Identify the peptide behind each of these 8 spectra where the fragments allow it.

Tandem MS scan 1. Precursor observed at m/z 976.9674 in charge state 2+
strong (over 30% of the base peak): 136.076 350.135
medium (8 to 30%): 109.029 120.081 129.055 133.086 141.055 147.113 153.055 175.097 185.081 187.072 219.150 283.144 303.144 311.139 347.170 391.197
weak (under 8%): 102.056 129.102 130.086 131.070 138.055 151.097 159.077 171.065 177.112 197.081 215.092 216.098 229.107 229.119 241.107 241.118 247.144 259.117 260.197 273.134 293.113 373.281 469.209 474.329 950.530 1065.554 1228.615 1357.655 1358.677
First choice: GEYFVEYDGGNTFTILK, firm
Monoisotopic mass: 1951.9204 Da
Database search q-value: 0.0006
What each peak is: 147.113 y1 | 260.197 y2 | 373.281 y3 | 474.329 y4 | 950.530 y9 | 1065.554 y10 | 1228.615 y11 | 1357.655 y12 | 187.072 b2 | 350.135 b3 | 129.102 y1-H2O | 130.086 y1-NH3 | 159.077 a2 | 216.098 internal-NT | 219.150 internal-FV-CO | 229.119 internal-VE | 247.144 internal-FV | 283.144 internal-YF-CO | 293.113 internal-EY | 311.139 internal-YF | 102.056 immonium E | 120.081 immonium F | 136.076 immonium Y

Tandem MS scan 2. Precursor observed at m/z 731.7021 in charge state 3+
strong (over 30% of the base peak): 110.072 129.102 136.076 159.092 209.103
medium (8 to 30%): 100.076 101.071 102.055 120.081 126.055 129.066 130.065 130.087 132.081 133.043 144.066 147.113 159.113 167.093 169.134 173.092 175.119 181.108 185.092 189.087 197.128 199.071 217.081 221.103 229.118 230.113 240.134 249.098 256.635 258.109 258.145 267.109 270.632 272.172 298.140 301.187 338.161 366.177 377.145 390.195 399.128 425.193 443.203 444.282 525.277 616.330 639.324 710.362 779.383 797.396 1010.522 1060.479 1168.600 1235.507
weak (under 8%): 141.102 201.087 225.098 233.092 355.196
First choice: HAFSPVASVESASGEVLH[Carbamidomethyl]SPK, speculative
What each peak is: 147.113 y1 | 525.277 y4 | 1010.522 y9 | 1168.600 y11 | 209.103 b2 | 443.203 b4 | 270.632 b5++ | 639.324 b6 | 710.362 b7 | 797.396 b8 | 129.102 y1-H2O | 130.087 y1-NH3 | 338.161 b3-H2O | 425.193 b4-H2O | 779.383 b8-H2O | 390.195 b8-H2O++ | 181.108 a2 | 240.134 internal-VAS-H2O | 258.145 internal-VAS | 355.196 internal-SPVA | 102.055 immonium E | 110.072 immonium H | 120.081 immonium F

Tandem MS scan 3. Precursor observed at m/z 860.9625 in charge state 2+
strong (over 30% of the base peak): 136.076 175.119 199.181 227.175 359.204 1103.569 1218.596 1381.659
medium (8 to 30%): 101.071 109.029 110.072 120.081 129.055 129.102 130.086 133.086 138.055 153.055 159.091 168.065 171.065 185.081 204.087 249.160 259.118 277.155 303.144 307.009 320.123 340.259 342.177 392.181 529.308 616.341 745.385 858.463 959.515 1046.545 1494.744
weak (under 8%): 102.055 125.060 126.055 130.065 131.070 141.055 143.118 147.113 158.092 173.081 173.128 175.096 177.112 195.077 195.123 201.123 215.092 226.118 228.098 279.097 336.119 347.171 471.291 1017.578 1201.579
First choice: LLIYDGSTLQ[Deamidated]SGIPSR, firm
Monoisotopic mass: 1719.9043 Da
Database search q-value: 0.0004
What each peak is: 175.119 y1 | 359.204 y3 | 529.308 y5 | 616.341 y6 | 745.385 y7 | 858.463 y8 | 959.515 y9 | 1046.545 y10 | 1103.569 y11 | 1218.596 y12 | 1381.659 y13 | 1494.744 y14 | 227.175 b2 | 340.259 b3 | 158.092 y1-NH3 | 342.177 y3-NH3 | 1201.579 y12-NH3 | 199.181 a2 | 249.160 internal-IY-CO | 277.155 internal-IY | 279.097 internal-YD | 336.119 internal-YDG | 392.181 internal-IYD | 136.076 immonium Y

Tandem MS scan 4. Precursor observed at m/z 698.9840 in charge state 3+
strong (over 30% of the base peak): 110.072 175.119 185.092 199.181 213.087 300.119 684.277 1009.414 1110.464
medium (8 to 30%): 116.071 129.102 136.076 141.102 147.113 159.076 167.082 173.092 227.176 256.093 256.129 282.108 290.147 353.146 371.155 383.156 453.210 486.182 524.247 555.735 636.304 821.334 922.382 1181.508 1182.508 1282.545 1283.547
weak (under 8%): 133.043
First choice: LIPDSADTTATSTHC[Carbamidomethyl]AYDR, firm
Monoisotopic mass: 2093.9324 Da
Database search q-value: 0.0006
Source protein: Deoxyribonuclease-1 (Dnase1, P21704)
Location: 217-235
What each peak is: 175.119 y1 | 290.147 y2 | 453.210 y3 | 524.247 y4 | 684.277 y5 | 821.334 y6 | 922.382 y7 | 1009.414 y8 | 1110.464 y9 | 555.735 y9++ | 1181.508 y10 | 1282.545 y11 | 227.176 b2 | 199.181 a2 | 159.076 internal-SA | 173.092 internal-TA | 185.092 internal-PD-CO | 213.087 internal-PD | 282.108 internal-PDS-H2O | 300.119 internal-PDS | 371.155 internal-PDSA | 486.182 internal-PDSAD | 110.072 immonium H | 133.043 immonium C(cam) | 136.076 immonium Y | 1182.508 y10 M+1 | 1283.547 y11 M+1

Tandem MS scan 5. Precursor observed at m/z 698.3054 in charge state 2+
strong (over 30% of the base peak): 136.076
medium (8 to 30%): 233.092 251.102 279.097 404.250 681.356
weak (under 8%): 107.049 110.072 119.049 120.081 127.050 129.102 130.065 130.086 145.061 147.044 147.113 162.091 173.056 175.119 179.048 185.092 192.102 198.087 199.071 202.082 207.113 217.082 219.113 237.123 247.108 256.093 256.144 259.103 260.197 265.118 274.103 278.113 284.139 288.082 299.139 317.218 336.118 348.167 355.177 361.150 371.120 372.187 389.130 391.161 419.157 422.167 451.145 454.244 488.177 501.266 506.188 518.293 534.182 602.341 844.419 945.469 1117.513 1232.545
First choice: YDGDTYYNSGLK, fair
What each peak is: 147.113 y1 | 260.197 y2 | 317.218 y3 | 404.250 y4 | 518.293 y5 | 681.356 y6 | 844.419 y7 | 945.469 y8 | 1117.513 y10 | 1232.545 y11 | 279.097 b2 | 336.118 b3 | 451.145 b4 | 129.102 y1-H2O | 130.086 y1-NH3 | 501.266 y5-NH3 | 534.182 b5-H2O | 251.102 a2 | 127.050 internal-SG-H2O | 145.061 internal-SG | 173.056 internal-DG | 199.071 internal-DT-H2O | 202.082 internal-NS | 217.082 internal-DT | 237.123 internal-TY-CO | 247.108 internal-TY-H2O | 256.093 internal-GDT-H2O | 259.103 internal-NSG | 265.118 internal-TY | 274.103 internal-GDT | 278.113 internal-YN | 288.082 internal-DGD | 372.187 internal-NSGL | 389.130 internal-DGDT | 422.167 internal-YNSG | 136.076 immonium Y

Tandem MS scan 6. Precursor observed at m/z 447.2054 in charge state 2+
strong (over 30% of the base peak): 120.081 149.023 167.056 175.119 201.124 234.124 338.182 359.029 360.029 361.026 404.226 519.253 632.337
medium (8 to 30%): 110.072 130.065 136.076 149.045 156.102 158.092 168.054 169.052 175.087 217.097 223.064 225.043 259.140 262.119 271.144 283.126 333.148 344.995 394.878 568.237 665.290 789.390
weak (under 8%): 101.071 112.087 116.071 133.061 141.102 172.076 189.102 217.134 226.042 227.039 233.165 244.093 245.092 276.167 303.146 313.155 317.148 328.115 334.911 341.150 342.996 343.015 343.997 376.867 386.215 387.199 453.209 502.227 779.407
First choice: DIPDN[Deamidated]YR, firm
Monoisotopic mass: 892.3927 Da
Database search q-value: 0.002
Source protein: Deoxyribonuclease-1 (Dnase1, P21704)
Location: 80-86
What each peak is: 175.119 y1 | 338.182 y2 | 453.209 y3 | 568.237 y4 | 665.290 y5 | 333.148 y5++ | 158.092 y1-NH3 | 201.124 a2 | 112.087 immonium R-NH3 | 136.076 immonium Y

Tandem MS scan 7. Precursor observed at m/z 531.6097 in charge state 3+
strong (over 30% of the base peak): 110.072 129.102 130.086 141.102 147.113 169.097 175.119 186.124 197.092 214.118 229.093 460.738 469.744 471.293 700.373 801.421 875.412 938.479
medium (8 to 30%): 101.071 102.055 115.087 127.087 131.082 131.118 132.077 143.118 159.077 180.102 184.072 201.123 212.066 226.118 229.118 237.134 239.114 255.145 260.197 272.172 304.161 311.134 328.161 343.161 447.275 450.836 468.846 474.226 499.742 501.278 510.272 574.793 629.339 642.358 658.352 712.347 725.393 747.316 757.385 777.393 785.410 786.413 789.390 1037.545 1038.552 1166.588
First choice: VNNVEVHTAQTQPR, firm
Monoisotopic mass: 1591.8067 Da
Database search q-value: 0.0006
What each peak is: 175.119 y1 | 272.172 y2 | 501.278 y4 | 629.339 y5 | 700.373 y6 | 801.421 y7 | 938.479 y8 | 469.744 y8++ | 1037.545 y9 | 1166.588 y10 | 214.118 b2 | 328.161 b3 | 255.145 y2-NH3 | 460.738 y8-H2O++ | 510.272 y9-H2O++ | 574.793 y10-H2O++ | 197.092 b2-NH3 | 311.134 b3-NH3 | 186.124 a2 | 201.123 internal-VE-CO | 226.118 internal-QP | 229.093 internal-NN | 229.118 internal-VE | 237.134 internal-VH | 239.114 internal-HT | 343.161 internal-NVE | 101.071 immonium Q | 102.055 immonium E | 110.072 immonium H | 1038.552 y9 M+1

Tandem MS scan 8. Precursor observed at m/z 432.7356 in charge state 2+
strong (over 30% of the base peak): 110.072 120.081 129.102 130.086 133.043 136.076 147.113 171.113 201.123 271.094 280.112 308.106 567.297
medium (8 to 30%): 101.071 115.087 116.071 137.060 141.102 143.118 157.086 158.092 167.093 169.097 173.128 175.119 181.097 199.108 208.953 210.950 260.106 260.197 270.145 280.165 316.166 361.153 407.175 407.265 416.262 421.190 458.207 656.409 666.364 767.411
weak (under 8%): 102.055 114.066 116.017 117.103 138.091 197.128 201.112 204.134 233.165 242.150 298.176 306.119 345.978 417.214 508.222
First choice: PTVC[Carbamidomethyl]FLK, firm
Monoisotopic mass: 863.4575 Da
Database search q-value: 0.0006
What each peak is: 147.113 y1 | 260.197 y2 | 407.265 y3 | 567.297 y4 | 666.364 y5 | 767.411 y6 | 199.108 b2 | 298.176 b3 | 458.207 b4 | 129.102 y1-H2O | 130.086 y1-NH3 | 181.097 b2-H2O | 280.165 b3-H2O | 171.113 a2 | 361.153 internal-TVC[Carbamidomethyl] | 407.175 internal-VC[Carbamidomethyl]F | 421.190 internal-C[Carbamidomethyl]FL | 508.222 internal-TVC[Carbamidomethyl]F | 120.081 immonium F | 133.043 immonium C(cam)

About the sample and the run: Sample origin: Rattus norvegicus. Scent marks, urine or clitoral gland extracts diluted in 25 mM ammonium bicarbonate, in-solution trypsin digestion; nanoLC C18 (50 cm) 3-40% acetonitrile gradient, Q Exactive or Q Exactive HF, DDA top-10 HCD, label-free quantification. The proteins were cleaved with trypsin.